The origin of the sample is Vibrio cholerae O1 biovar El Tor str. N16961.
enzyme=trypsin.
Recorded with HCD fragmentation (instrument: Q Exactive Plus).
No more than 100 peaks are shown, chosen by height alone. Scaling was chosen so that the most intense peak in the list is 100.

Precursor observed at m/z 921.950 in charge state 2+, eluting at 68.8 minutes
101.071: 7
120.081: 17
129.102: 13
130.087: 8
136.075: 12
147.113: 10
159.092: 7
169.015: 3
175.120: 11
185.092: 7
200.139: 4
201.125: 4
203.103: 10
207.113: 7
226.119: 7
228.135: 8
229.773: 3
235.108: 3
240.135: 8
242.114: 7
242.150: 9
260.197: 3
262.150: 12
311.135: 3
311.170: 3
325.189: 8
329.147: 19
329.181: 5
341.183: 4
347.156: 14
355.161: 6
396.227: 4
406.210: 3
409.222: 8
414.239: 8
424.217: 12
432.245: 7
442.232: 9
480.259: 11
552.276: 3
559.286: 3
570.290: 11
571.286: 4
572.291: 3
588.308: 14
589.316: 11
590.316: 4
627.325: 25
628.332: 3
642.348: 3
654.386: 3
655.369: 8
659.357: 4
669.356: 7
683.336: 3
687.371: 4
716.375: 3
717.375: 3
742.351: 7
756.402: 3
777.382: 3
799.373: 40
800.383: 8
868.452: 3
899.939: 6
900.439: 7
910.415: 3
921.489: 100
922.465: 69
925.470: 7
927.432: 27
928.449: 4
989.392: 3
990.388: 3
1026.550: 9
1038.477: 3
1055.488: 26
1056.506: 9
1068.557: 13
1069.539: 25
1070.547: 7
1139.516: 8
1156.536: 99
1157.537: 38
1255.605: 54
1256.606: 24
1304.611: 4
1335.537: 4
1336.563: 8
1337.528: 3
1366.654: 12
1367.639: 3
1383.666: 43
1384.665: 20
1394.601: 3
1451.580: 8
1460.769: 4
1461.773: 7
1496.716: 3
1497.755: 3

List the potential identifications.
TTGSIQVTQQGDFAFSR (prob. 99%)

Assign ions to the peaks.
imm Q at 101.071, imm F at 120.081, y1 at 175.120, b2-H2O at 185.092, QV-CO internal at 200.139, SI internal at 201.125, b2 at 203.103, FS-CO internal at 207.113, QV internal at 228.135, FS internal at 235.108, b3-H2O at 242.114, IQ internal at 242.150, y2 at 262.150, SIQ-H2O internal at 311.170, b4-H2O at 329.147, SIQ internal at 329.181, b4 at 347.156, y3 at 409.222, b5-H2O at 442.232, y4 at 480.259, b6-H2O at 570.290, y5 at 627.325, y5 iso1 at 628.332, b7-H2O at 669.356, y12-H2O++ at 683.336, b7 at 687.371, y6 at 742.351, y7 at 799.373, y7 iso1 at 800.383, y8-NH3 at 910.415, y8 at 927.432, y9-NH3 at 1038.477, y9 at 1055.488, y10-NH3 at 1139.516, y10 at 1156.536, y10 iso1 at 1157.537, y11 at 1255.605, y11 iso1 at 1256.606, y12-NH3 at 1366.654, y12 at 1383.666, y12 iso1 at 1384.665

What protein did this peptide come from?
FlgO domain-containing protein (VC_2207, Q9KQ00), residues 119 to 135.

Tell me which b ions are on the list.
b2, b4 and b7.

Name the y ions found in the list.
y1, y2, y3, y4, y5, y6, y7, y8, y9, y10, y11 and y12.